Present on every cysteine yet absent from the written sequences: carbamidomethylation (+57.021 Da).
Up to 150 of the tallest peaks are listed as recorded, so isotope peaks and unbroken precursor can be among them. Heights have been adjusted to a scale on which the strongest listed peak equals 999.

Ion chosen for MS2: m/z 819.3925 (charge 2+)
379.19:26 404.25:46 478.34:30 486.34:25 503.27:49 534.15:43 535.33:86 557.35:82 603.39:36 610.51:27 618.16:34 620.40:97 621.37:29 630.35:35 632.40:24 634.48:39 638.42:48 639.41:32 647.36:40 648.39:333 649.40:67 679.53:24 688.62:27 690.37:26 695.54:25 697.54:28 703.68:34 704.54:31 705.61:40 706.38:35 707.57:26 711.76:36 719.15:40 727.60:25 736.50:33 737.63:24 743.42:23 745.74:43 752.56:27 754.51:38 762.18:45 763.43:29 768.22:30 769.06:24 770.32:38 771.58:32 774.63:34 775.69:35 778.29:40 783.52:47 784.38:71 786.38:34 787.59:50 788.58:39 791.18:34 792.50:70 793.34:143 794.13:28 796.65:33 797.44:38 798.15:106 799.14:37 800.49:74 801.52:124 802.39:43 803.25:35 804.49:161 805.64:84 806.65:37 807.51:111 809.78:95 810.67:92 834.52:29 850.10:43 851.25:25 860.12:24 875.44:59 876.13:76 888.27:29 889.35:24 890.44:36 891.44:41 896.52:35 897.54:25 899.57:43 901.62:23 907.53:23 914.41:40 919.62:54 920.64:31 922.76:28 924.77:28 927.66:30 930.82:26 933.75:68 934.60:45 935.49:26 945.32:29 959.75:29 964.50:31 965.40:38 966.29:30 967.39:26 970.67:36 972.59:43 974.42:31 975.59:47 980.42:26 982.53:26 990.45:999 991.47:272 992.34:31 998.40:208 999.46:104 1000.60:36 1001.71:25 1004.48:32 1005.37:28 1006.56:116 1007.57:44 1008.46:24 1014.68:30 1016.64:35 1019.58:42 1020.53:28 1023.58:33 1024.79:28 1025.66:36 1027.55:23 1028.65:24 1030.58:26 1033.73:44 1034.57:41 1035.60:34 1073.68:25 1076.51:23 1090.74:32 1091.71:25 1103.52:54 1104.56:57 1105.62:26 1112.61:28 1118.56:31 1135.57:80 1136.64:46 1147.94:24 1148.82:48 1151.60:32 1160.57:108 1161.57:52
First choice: ACFVGIPMDIGTSNR
P(correct): 0.99
Modifications: only the fixed ones
Precursor error: +0.2 ppm
Matched intensity: 28%
Measured neutral mass: 1636.770 Da
Residues the ladder does not order: A1-F3, P7-D9, G11-R15
Labelled peaks: y9 (990.45), b6 (648.39), b9 (991.47), y11 (1160.57), a6 (620.40), b5 (535.33), b6 13C (649.40), y8-H2O (875.44), b10 (1104.56), y10 (1103.52), y6 (647.36), b9 13C (992.34), b3 (379.19), b10 13C (1105.62)

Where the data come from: This sample is of Magallana gigas origin. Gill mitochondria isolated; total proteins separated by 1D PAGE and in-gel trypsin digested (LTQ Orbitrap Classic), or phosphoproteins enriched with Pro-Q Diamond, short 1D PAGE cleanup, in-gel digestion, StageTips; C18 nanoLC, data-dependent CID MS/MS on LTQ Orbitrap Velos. Sample conditions: material: gill mitochondria; extract: phosphoprotein-enriched mitochondrial proteins. The enzyme used for digestion was trypsin. Expect fragment mass errors of up to 0.5 m/z.